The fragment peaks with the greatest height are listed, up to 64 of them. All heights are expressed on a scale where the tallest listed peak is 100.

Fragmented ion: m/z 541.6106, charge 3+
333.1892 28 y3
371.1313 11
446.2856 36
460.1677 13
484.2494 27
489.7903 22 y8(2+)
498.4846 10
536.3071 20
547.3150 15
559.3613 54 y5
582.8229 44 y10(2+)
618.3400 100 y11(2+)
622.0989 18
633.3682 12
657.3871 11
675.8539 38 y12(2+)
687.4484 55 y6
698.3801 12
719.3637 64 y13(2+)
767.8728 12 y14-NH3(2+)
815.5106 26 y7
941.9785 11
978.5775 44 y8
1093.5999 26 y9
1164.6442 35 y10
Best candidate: ANSDAADYQKLLASR
Confidence: 0.99
Mods: none; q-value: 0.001

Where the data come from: The biological material was derived from Arabidopsis thaliana. Recorded for this sample: material: rosette leaf, StrepTactin affinity eluate. Digestion: trypsin. For these measurements the instrument was Q Exactive.